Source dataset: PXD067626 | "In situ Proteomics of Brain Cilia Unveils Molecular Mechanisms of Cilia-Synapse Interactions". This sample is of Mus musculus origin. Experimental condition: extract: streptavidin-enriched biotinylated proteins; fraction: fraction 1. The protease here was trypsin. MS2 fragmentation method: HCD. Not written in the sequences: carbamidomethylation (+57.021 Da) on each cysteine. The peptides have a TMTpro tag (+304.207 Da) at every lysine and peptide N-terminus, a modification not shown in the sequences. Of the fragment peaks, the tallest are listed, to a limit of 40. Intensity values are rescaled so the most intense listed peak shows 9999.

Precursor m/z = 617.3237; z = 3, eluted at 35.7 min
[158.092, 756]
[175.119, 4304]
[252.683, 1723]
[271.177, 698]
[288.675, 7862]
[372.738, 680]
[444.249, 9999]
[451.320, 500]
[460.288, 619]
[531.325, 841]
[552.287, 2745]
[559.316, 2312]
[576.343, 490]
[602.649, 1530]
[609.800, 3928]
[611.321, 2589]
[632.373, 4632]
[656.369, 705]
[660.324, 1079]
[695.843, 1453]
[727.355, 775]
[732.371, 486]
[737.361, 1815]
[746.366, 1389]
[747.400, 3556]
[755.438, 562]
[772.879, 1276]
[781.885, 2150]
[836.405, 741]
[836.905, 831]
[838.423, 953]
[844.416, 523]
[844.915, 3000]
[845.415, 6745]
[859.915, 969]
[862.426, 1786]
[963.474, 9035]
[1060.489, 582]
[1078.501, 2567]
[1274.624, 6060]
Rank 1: RDPVDTDDTATALR (near certain)
Formula: C70[13C]7H129N21[15N]2O29
Calculated monoisotopic mass: 1848.9502 Da
Mass error: -0.5 ppm
Intensity explained: 81%
Cleavages seen: 11 of 13
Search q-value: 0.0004
From protein: Peroxisomal coenzyme A diphosphatase NUDT7 (Nudt7, Q99P30)
Position in protein: 78-91
Protein's organism: Mus musculus
Measured neutral mass: 1848.949 Da
Order not shown by the fragments: R1-D2, P3-V4
Annotation: 158.092 [y1-NH3]; 175.119 [y1]; 271.177 [y2-NH3]; 288.675 [b2++]; 444.249 [b5++]; 460.288 [y4]; 531.325 [y5]; 552.287 [b7++]; 559.316 [b2-NH3]; 576.343 [b2]; 609.800 [b8++]; 611.321 [prec-H2O+++]; 632.373 [y6]; 656.369 [b3-NH3]; 660.324 [b9++]; 695.843 [b10++]; 737.361 [b11-H2O++]; 746.366 [b11++]; 747.400 [y7]; 755.438 [b4-NH3]; 772.879 [b12-H2O++]; 781.885 [b12++]; 838.423 [b13++]; 844.416 [y8-H2O]; 862.426 [y8]; 963.474 [y9]; 1060.489 [y10-H2O]; 1078.501 [y10]; 1274.624 [y12]